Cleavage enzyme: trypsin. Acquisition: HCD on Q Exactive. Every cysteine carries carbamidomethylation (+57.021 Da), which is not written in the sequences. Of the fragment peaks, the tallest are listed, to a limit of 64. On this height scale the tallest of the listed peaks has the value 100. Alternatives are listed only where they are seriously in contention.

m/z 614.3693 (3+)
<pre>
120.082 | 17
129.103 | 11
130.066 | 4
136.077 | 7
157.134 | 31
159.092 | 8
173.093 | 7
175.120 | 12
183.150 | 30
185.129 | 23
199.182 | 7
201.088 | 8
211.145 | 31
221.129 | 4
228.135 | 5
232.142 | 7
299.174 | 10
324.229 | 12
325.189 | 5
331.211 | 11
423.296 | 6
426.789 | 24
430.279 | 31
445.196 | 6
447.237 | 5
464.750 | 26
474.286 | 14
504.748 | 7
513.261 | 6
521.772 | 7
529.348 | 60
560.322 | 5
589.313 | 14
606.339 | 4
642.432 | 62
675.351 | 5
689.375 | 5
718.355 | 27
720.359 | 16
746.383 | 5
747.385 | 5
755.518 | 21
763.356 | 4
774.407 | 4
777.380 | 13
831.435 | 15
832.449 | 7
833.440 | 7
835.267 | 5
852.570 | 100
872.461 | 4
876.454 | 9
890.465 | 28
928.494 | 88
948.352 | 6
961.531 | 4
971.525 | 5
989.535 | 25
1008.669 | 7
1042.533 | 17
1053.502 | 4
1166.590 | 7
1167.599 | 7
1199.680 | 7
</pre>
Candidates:
1. FKDSELIGVPLIVVVGR, probability 99%
Modifications: none | Molecular formula: C86H145N21O23 | Monoisotopic mass: 1840.0822 Da | Mass error: +2.1 ppm | Explained intensity: 54% | Measured neutral mass: 1840.086 Da | Residues the ladder does not order: F1-L6
Fragment assignments:
120.082	imm F
175.120	y1
183.150	int(PL-CO)
211.145	int(PL)
232.142	y2
324.229	int(PLI)
331.211	y3
423.296	int(VPLI)
426.789	y8++
430.279	y4
445.196	int(DSEL)
529.348	y5
642.432	y6
720.359	b6
755.518	y7
833.440	b7
852.570	y8
872.461	b8-H2O
890.465	b8
971.525	b9-H2O
989.535	b9
1008.669	y10
1199.680	b11
Probable second peptide in the scan: ALNPLEDWLR/2 at m/z 613.83, with b2 185.129, b3 299.174, y3 474.286, y4 589.313, y5 718.355, y6 831.435, y7 928.494, y8 1042.533